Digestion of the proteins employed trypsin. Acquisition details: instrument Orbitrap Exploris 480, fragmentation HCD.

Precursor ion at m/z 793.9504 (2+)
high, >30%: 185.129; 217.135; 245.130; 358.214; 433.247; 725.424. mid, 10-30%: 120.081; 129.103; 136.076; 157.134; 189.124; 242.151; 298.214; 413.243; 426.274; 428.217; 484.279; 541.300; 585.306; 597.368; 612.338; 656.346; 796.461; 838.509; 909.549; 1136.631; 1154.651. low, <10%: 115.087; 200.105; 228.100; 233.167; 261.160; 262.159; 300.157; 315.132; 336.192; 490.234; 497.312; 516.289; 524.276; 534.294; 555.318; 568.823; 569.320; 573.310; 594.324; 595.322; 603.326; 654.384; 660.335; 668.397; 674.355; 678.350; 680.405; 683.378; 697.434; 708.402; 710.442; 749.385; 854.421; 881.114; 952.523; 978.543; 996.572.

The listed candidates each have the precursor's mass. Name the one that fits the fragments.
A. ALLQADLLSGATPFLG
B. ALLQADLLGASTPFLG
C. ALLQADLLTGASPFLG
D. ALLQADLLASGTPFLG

D fits best. b and y ions that find a matching peak: 13 for A, 13 for B, 13 for C and 16 for D.

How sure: firm
Identified fragments: 189.124 y2+, 336.192 y3+, 433.247 y4+, 534.294 y5+, 678.350 y7+, 749.385 y8+, 185.129 b2+, 298.214 b3+, 426.274 b4+, 497.312 b5+, 612.338 b6+, 725.424 b7+, 838.509 b8+, 909.549 b9+, 996.572 b10+, 1154.651 b12+, 516.289 y5-H2O+, 573.310 y6-H2O+, 660.335 y7-H2O+, 594.324 b6-H2O+, 708.402 b7-NH3+, 1136.631 b12-H2O+, 157.134 a2+, 200.105 internal QA, 217.135 internal PF-CO, 233.167 internal FL-CO, 242.151 internal LQ, 245.130 internal PF, 261.160 internal FL, 300.157 internal ADL, 315.132 internal QAD, 358.214 internal PFL, 413.243 internal ADLL, 428.217 internal LQAD, 120.081 Imm-F